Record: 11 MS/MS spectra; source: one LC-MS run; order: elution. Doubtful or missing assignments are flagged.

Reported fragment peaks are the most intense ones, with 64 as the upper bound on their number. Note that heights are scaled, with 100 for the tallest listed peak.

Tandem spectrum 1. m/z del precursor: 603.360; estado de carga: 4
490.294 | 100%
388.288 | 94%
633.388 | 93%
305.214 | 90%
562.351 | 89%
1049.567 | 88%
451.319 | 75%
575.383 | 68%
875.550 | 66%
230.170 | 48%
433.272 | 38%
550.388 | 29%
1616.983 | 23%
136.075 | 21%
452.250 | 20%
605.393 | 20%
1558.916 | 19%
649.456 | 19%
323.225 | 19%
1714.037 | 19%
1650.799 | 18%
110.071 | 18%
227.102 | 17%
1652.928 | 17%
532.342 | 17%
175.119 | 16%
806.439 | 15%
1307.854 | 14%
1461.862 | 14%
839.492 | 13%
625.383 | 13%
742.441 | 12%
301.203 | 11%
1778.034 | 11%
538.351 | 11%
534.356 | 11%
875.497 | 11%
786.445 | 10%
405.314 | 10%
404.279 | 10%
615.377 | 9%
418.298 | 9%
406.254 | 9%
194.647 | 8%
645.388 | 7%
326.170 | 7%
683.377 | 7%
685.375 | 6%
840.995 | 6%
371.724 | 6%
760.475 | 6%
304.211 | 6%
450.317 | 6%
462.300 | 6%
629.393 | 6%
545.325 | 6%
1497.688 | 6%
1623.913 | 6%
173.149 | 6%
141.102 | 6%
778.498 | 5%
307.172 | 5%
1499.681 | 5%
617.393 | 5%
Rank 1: K(+304.21)EAPPM(+15.99)EK(+304.21)PEVVK(+304.21), low / (+304.21)-KEAPPM(+15.99)EK(+304.21)PEVVK(+304.21), very low / K(+304.21)EAPP(+15.99)MEK(+304.21)PEVVK(+304.21), very low
Peak identities, taking the likeliest candidate: {"305.214": "cleaved tag", "326.170": "internal PEV", "405.314": "a1", "451.319": "y1", "534.356": "a2", "545.325": "b2-NH3", "550.388": "y2", "562.351": "b2", "605.393": "a3", "615.377": "b3-H2O", "633.388": "b3", "649.456": "y3", "778.498": "y4", "806.439": "internal PM(+15.99)EK(+304.21)", "840.995": "y9++", "875.550": "y5", "1307.854": "y6", "1616.983": "y9-CH4SO", "1714.037": "y10-CH4SO", "1778.034": "y10"}

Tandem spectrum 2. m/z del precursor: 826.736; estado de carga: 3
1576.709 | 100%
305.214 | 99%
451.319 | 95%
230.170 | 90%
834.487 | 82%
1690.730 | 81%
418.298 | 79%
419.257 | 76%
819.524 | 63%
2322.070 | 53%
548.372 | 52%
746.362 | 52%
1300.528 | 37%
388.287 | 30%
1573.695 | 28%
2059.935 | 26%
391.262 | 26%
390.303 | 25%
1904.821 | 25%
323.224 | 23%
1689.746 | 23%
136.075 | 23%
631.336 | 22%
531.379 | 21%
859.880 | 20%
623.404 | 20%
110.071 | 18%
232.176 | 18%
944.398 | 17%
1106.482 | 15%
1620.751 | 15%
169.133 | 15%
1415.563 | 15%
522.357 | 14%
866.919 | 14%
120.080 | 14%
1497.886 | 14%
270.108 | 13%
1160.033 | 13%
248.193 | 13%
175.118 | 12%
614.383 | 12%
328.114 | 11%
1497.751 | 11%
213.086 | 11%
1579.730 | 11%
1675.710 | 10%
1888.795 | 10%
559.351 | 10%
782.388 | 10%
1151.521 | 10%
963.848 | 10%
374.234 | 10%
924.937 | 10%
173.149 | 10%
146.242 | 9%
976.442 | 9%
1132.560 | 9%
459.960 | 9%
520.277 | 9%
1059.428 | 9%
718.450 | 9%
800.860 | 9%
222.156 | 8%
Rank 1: (+304.21)-NPDDITQEEYGEFYK(+304.21), carrying a sodium ion in place of a proton (+21.982 Da) at an undetermined site, low
Peak identities: {"120.080": "imm. F", "136.075": "imm. Y", "305.214": "cleaved tag", "328.114": "internal PDD", "391.262": "a1", "419.257": "b1", "451.319": "y1", "614.383": "y2", "631.336": "b3", "746.362": "b4", "866.919": "y11++", "1132.560": "y6", "2059.935": "y14"}

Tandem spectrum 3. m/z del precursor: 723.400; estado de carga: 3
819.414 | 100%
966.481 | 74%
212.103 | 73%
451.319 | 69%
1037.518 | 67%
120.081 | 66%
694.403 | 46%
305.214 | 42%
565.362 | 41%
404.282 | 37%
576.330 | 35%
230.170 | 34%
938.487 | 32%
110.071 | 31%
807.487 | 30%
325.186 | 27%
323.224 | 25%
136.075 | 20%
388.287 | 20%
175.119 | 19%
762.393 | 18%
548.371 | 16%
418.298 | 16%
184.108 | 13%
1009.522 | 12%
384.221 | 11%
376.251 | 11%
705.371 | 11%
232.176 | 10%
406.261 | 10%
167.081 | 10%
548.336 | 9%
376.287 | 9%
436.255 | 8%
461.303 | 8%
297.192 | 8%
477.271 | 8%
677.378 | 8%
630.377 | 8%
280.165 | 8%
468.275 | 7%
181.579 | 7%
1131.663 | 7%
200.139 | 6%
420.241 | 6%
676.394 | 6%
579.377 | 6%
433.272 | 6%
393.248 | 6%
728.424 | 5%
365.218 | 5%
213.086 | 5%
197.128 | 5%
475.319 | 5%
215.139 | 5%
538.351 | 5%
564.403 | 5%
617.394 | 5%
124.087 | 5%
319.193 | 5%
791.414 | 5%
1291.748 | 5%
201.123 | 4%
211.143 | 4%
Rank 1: (+304.21)-VGDEGGFAPNILENK(+304.21), very high
PTMs: a TMTpro tag on the N-terminus and a TMTpro tag on K15; Cleavages seen: 12 of 14
Peak identities: {"120.081": "imm. F", "184.108": "internal PN-CO", "212.103": "internal PN", "305.214": "cleaved tag", "325.186": "internal PNI", "376.287": "a1", "404.282": "b1", "451.319": "y1", "461.303": "b2", "548.336": "a3", "565.362": "y2", "576.330": "b3", "676.394": "y3-H2O", "677.378": "y3-NH3", "694.403": "y3", "705.371": "b4", "762.393": "b5", "791.414": "a6", "807.487": "y4", "819.414": "b6", "938.487": "a7", "966.481": "b7", "1009.522": "a8", "1037.518": "b8", "1131.663": "y7"}

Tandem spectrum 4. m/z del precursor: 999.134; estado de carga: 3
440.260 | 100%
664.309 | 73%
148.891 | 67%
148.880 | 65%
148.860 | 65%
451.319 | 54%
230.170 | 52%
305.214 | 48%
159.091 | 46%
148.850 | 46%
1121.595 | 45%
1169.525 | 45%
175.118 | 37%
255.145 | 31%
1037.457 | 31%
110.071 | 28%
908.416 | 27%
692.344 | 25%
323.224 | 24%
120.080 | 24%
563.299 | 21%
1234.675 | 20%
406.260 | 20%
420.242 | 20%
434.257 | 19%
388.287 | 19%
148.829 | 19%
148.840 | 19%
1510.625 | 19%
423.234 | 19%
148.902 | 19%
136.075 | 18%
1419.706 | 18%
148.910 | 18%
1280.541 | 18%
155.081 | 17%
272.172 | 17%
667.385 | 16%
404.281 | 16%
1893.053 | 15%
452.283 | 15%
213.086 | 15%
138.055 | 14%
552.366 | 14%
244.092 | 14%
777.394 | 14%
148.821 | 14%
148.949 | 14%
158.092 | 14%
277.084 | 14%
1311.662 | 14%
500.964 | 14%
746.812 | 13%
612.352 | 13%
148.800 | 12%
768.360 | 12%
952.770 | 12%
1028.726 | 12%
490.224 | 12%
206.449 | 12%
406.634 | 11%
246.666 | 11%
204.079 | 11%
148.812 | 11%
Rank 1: (+304.21)-EEETDENETEWLM(+15.99)EEIQVPAPR via the M+1 peak, high
PTMs: a TMTpro tag on the N-terminus and oxidation on M13; Cleavages seen: 11 of 21
Peak identities: {"158.092": "y1-NH3", "159.091": "imm. W", "175.118": "y1", "255.145": "y2-NH3", "272.172": "y2", "305.214": "cleaved tag", "406.260": "a1", "423.234": "y4-NH3", "434.257": "b1", "440.260": "y4", "563.299": "b2", "667.385": "y6", "692.344": "b3", "908.416": "b5", "1037.457": "b6", "1121.595": "y10-CH4SO", "1234.675": "y11-CH4SO", "1280.541": "b8", "1510.625": "b10"}

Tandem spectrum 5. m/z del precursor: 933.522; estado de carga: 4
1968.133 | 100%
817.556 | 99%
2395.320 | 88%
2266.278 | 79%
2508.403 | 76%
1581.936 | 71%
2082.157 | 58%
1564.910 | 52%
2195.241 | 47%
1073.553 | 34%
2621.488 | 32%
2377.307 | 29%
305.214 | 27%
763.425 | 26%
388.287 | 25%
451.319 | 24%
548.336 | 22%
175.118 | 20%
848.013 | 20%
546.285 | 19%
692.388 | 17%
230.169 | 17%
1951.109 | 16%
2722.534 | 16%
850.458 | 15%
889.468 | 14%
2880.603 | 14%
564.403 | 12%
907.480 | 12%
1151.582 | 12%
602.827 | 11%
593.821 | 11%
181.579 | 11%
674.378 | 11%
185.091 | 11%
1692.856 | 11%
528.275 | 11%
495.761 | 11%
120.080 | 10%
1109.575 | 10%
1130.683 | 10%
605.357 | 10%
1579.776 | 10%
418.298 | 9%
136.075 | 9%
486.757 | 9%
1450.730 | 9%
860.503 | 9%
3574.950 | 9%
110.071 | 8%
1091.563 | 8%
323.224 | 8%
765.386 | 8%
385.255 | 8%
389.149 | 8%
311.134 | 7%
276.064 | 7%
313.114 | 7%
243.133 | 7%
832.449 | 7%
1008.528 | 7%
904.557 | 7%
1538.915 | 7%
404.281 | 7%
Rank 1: K(+304.21)DGSASGTTLLEALDC(+57.02)ILPPTRPTDK(+304.21)PLR, moderate / (+304.21)-KDGSASGTTLLEALDC(+57.02)ILPPTRPTDK(+304.21)PLR, very low
Peak identities, taking the likeliest candidate: {"175.118": "y1", "243.133": "internal LE", "276.064": "internal DC(+57.02)", "305.214": "cleaved tag", "385.255": "y3", "389.149": "internal LDC(+57.02)", "495.761": "b8-H2O++", "546.285": "b9-H2O++", "548.336": "b2", "602.827": "b10-H2O++", "605.357": "b3", "674.378": "b4-H2O", "692.388": "b4", "763.425": "b5", "817.556": "y4", "832.449": "b6-H2O", "848.013": "y12++", "850.458": "b6", "889.468": "b7-H2O", "904.557": "y13++", "907.480": "b7", "1008.528": "b8", "1091.563": "b9-H2O", "1109.575": "b9", "1130.683": "y7", "1564.910": "y11-NH3", "1581.936": "y11", "1951.109": "y14-NH3", "1968.133": "y14"}

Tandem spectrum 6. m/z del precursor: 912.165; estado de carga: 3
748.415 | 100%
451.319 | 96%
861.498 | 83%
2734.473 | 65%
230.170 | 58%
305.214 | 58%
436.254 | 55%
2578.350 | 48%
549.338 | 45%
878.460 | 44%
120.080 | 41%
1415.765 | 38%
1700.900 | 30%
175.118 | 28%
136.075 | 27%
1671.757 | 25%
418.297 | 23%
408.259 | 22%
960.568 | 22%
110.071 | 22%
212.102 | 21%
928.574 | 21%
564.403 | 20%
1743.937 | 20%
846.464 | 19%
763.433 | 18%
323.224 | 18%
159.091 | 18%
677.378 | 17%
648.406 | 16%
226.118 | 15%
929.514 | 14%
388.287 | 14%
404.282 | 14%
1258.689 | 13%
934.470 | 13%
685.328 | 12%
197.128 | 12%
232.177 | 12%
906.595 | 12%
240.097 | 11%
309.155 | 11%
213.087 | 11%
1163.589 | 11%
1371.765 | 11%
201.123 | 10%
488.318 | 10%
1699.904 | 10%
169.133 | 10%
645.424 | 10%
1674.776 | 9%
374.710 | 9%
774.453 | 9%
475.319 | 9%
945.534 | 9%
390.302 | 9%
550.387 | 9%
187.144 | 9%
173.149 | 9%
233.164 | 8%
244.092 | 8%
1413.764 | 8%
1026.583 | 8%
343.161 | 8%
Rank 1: (+304.21)-MLVDDIGDVTITNDGATILK(+304.21), carrying a sodium ion in place of a proton (+21.982 Da) at an undetermined site, high
Peak identities: {"305.214": "cleaved tag", "408.259": "a1", "436.254": "b1", "451.319": "y1", "549.338": "b2", "564.403": "y2", "648.406": "b3", "763.433": "b4", "878.460": "b5", "906.595": "y6", "1026.583": "y7-NH3", "1163.589": "b8", "1258.689": "y9", "1371.765": "y10", "1743.937": "y14", "2734.473": "parent"}

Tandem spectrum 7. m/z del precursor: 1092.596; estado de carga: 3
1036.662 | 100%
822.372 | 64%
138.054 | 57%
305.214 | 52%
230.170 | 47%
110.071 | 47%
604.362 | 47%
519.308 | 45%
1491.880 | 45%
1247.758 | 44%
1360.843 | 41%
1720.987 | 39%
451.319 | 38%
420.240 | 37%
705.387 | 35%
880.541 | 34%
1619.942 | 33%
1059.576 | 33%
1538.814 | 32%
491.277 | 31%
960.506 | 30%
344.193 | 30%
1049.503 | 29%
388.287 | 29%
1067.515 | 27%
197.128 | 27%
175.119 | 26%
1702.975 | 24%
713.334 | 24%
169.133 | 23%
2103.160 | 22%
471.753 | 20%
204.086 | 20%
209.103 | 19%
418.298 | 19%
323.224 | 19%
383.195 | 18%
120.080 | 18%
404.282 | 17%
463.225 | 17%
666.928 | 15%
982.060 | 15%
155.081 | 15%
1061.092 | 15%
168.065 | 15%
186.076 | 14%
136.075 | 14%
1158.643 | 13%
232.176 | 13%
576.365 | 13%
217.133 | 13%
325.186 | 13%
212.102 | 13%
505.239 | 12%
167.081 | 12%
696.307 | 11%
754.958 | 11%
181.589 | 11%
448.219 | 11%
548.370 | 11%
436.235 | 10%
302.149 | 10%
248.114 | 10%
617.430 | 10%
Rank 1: (+304.21)-DAIK(+304.21)PNLMQTLEGTPVFVHAGPFAN, very high
PTMs: a TMTpro tag on the N-terminus and a TMTpro tag on K4; Cleavages seen: 14 of 24
Peak identities: {"110.071": "imm. H", "120.080": "imm. F", "302.149": "internal GPF", "305.214": "cleaved tag", "325.186": "internal PNL", "344.193": "internal PVF", "420.240": "b1", "448.219": "y4", "491.277": "b2", "505.239": "y5", "576.365": "a3", "604.362": "b3", "617.430": "internal AIK(+304.21)", "696.307": "y7-NH3", "713.334": "y7", "982.060": "b12++", "1036.662": "b4", "1061.092": "b14++", "1247.758": "b6", "1360.843": "b7", "1491.880": "b8", "1619.942": "b9", "1702.975": "b10-H2O", "1720.987": "b10", "2103.160": "b14-H2O"}

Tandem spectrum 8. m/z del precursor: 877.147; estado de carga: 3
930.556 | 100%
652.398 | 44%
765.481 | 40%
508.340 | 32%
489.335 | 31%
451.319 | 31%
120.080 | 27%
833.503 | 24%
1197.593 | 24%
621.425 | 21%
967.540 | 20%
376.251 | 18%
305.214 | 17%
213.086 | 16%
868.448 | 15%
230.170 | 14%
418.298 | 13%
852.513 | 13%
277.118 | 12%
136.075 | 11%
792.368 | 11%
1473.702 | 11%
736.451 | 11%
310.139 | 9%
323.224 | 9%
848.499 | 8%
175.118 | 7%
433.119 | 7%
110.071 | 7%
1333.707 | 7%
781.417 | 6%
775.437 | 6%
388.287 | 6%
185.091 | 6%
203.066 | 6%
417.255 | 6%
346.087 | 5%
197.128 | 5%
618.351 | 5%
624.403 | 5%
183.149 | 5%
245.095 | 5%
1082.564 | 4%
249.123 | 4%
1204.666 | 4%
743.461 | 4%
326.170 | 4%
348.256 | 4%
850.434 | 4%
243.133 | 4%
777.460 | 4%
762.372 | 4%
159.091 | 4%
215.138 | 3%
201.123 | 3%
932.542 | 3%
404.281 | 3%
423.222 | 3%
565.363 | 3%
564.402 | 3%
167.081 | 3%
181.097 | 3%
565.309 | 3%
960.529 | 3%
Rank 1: (+304.21)-ALYLSDN(+0.98)DFEILPPDIGK(+304.21), very high
PTMs: a TMTpro tag on the N-terminus, deamidation on N7 and a TMTpro tag on K18; Cleavages seen: 15 of 17
Peak identities: {"120.080": "imm. F", "136.075": "imm. Y", "185.091": "internal PD-CO", "201.123": "internal LS", "203.066": "internal SD", "213.086": "internal PD", "215.138": "internal EI-CO", "243.133": "internal EI", "249.123": "internal FE-CO", "277.118": "internal FE", "305.214": "cleaved tag", "310.139": "internal PPD", "326.170": "internal PDI", "346.087": "internal DN(+0.98)D", "348.256": "a1", "376.251": "b1", "417.255": "y5++", "423.222": "internal LPPD", "433.119": "internal SDN(+0.98)D", "451.319": "y1", "489.335": "b2", "508.340": "y2", "621.425": "y3", "624.403": "a3", "652.398": "b3", "736.451": "y4", "765.481": "b4", "833.503": "y5", "852.513": "b5", "930.556": "y6", "967.540": "b6", "1082.564": "b7", "1197.593": "b8", "1473.702": "b10"}

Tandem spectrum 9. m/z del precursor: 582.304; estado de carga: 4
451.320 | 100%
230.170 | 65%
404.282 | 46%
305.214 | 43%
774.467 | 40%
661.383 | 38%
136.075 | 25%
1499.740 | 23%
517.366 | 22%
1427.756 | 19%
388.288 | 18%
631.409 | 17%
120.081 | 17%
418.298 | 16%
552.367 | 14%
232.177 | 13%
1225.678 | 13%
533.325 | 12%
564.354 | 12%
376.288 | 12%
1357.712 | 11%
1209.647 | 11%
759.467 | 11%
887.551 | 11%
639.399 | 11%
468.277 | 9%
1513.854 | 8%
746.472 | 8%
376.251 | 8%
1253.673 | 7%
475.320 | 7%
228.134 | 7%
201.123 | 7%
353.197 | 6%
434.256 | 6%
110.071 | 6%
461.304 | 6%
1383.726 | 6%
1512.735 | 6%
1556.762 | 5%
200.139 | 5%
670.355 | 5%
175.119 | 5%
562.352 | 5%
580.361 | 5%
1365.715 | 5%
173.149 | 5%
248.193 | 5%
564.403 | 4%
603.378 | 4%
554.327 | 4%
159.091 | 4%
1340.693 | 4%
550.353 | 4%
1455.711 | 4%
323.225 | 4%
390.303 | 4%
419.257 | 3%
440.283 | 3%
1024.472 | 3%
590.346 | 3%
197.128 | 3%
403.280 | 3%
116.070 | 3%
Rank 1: (+304.21)-VINQILTEMDGMSTK(+304.21) with a calcium ion in place of two protons (+37.947 Da); the site is not settled, high
Peak identities: {"305.214": "cleaved tag", "376.288": "a1", "404.282": "b1", "451.320": "y1", "517.366": "b2", "552.367": "y2", "631.409": "b3", "639.399": "y3", "759.467": "b4", "1225.678": "a8", "1253.673": "b8", "1499.740": "b10", "1556.762": "b11"}

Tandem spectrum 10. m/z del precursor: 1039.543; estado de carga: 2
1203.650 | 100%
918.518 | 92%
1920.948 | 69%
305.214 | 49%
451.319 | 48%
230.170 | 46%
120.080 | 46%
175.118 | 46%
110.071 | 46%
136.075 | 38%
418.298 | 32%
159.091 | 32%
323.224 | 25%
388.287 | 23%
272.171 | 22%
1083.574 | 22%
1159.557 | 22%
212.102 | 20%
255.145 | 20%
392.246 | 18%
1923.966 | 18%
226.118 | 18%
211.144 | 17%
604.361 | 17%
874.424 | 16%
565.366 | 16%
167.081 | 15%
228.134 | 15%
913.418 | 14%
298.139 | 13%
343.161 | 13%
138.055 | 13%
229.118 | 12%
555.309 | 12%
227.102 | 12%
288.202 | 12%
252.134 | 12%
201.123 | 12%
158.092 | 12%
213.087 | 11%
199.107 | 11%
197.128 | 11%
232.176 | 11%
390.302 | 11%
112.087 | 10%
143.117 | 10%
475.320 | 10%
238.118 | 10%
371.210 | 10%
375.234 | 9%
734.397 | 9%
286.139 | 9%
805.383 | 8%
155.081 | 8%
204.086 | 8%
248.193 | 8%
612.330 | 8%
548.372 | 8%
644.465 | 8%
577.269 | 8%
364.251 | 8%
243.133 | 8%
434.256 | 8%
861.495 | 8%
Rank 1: (+304.21)-SYGFDGLDLAWLYPR via the M+1 peak, very high
PTMs: a TMTpro tag on the N-terminus; Cleavages seen: 8 of 14
Peak identities: {"112.087": "imm. R-NH3", "120.080": "imm. F", "136.075": "imm. Y", "158.092": "y1-NH3", "159.091": "imm. W", "175.118": "y1", "255.145": "y2-NH3", "272.171": "y2", "286.139": "internal DGL", "305.214": "cleaved tag", "364.251": "a1", "392.246": "b1", "555.309": "b2", "612.330": "b3", "734.397": "y5", "874.424": "b5", "918.518": "y7", "1159.557": "b8", "1203.650": "y10"}

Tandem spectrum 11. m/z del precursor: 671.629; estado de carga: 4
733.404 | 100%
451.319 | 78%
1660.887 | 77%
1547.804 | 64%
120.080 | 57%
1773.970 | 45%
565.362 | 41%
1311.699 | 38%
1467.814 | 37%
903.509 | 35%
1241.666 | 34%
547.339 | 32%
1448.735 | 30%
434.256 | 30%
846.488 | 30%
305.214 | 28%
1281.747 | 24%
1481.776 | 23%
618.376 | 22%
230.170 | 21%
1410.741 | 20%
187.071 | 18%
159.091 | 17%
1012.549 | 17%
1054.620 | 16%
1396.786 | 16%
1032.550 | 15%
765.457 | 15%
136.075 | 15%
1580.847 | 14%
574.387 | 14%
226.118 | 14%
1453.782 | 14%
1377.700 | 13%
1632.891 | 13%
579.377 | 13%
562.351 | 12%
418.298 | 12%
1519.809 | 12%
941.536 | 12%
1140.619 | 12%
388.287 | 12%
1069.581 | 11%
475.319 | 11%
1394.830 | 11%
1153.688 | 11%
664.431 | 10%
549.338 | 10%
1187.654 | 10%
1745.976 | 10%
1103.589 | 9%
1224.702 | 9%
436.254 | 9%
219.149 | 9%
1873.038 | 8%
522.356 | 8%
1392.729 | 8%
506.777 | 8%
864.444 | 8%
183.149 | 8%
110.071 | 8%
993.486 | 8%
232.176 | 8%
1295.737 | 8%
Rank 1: unidentified

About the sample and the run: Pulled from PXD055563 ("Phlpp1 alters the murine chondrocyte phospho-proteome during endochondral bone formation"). The sample comes from Mus musculus. The sample: material: chondrocytes; extract: total protein (unenriched); fraction: 02. Peptides were generated by digestion with trypsin. Instrument of acquisition: Orbitrap Fusion Lumos.